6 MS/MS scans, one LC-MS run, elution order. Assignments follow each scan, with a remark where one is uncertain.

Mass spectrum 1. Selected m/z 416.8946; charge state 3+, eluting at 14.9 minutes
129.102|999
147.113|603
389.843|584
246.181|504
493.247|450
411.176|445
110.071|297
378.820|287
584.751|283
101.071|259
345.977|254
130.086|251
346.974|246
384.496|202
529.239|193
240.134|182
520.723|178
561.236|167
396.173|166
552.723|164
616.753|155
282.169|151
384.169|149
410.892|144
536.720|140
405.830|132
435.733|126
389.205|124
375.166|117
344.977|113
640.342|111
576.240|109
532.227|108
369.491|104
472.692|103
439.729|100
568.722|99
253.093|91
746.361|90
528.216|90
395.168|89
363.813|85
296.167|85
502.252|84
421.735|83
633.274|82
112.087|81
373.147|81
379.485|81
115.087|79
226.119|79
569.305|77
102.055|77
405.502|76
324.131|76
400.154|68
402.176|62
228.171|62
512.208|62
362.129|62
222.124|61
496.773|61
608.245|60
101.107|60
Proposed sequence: unknown

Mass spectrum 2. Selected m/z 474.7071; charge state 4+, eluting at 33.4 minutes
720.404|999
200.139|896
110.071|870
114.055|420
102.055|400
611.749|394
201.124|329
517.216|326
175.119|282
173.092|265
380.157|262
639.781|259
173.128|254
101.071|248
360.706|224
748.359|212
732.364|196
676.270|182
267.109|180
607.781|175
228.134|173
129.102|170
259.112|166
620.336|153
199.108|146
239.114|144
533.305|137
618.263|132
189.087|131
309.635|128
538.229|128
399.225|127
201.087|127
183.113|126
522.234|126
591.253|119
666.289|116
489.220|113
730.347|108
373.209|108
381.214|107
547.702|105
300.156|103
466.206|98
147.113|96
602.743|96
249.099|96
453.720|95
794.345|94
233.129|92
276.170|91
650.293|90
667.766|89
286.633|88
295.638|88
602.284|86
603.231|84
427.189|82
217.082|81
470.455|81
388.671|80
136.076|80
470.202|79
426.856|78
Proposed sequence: none found

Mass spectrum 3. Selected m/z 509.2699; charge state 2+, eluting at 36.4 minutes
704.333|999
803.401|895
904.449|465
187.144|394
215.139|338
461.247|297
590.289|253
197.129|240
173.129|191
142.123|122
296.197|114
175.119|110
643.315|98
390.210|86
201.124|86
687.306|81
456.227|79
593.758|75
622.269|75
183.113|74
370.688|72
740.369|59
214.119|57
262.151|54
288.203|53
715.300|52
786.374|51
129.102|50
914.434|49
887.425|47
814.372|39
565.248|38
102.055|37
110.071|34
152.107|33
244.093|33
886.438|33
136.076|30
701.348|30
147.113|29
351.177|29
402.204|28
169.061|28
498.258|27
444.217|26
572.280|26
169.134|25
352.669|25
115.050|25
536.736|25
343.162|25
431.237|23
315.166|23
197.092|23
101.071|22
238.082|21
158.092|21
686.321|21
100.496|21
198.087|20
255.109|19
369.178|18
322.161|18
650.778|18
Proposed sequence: ITVNEAQSR
How sure: 99%
Close rivals: nothing close
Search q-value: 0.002
Peak identities: 101.071 (imm. Q); 102.055 (imm. E); 158.092 (y1-NH3+); 173.129 (internal TV-CO); 175.119 (y1+); 183.113 (internal TV-H2O); 187.144 (a2+); 197.129 (b2-H2O+); 201.124 (internal TV); 214.119 (internal VN); 215.139 (b2+); 244.093 (internal NE); 262.151 (y2+); 296.197 (b3-H2O+); 315.166 (internal TVN); 343.162 (internal VNE); 352.669 (y6++); 390.210 (y3+); 402.204 (y7++); 444.217 (y4-NH3+); 461.247 (y4+); 572.280 (y5-H2O+); 590.289 (y5+); 686.321 (y6-H2O+); 687.306 (y6-NH3+); 704.333 (y6+); 786.374 (y7-NH3+); 803.401 (y7+); 886.438 (y8-H2O+); 887.425 (y8-NH3+); 904.449 (y8+)

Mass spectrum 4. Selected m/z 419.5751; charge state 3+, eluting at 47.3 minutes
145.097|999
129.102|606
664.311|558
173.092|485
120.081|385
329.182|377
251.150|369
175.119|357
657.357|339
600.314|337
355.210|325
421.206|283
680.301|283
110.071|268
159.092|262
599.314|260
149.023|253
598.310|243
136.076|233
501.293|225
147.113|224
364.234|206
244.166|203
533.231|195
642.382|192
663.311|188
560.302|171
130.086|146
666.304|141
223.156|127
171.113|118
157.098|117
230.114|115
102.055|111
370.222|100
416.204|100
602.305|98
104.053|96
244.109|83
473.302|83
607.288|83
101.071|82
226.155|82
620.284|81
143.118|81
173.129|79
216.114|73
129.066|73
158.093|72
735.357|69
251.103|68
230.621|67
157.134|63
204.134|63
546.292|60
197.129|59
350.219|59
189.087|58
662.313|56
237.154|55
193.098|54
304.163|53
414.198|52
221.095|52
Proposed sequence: LHLHVPAGSTPK
How sure: 95%
Close rivals: nothing close
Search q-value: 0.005
Peak identities: 110.071 (imm. H); 129.102 (y1-H2O+); 130.086 (y1-NH3+); 147.113 (y1+); 223.156 (a2+); 226.155 (y2-H2O+); 244.166 (y2+); 251.150 (b2+); 329.182 (y7++); 350.219 (internal LHV); 364.234 (b3+); 414.198 (internal PAGST); 473.302 (a4+); 501.293 (b4+); 560.302 (y6+); 657.357 (y7+)

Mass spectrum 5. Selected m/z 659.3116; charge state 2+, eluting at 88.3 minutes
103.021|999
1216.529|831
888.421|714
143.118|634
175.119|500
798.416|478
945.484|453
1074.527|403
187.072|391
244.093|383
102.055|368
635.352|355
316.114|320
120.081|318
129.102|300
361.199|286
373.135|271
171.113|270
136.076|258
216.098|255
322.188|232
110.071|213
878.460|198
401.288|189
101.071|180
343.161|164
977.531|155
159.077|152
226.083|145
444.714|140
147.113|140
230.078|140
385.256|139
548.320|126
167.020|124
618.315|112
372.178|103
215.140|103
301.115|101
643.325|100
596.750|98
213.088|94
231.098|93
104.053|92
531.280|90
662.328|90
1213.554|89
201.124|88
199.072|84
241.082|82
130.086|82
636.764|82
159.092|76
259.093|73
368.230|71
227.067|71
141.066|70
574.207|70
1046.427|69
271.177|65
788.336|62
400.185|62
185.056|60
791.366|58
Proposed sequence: NEEFYSYPLR
How sure: 99%
Close rivals: nothing close
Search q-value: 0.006
Peak identities: 102.055 (imm. E); 120.081 (imm. F); 136.076 (imm. Y); 175.119 (y1+); 216.098 (a2+); 226.083 (b2-H2O+); 227.067 (b2-NH3+); 244.093 (b2+); 271.177 (y2-NH3+); 368.230 (y3-NH3+); 373.135 (b3+); 385.256 (y3+); 548.320 (y4+); 635.352 (y5+); 798.416 (y6+); 945.484 (y7+); 1074.527 (y8+)

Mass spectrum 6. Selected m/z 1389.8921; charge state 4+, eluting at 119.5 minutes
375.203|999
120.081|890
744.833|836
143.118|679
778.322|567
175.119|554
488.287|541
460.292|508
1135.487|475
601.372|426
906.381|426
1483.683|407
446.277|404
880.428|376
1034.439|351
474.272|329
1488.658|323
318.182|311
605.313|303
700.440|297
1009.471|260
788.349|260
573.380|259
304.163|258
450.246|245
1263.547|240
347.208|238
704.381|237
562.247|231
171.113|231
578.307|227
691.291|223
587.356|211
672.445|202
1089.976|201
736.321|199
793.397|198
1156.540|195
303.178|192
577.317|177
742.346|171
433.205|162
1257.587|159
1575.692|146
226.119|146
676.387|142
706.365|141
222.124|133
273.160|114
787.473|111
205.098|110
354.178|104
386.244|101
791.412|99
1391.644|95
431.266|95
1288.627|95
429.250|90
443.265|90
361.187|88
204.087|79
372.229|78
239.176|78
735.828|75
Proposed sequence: none found

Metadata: Recorded for this sample: organism: Phelipanche ramosa; material: seeds. Cleavage enzyme: trypsin. These are HCD spectra acquired on Orbitrap Exploris 240.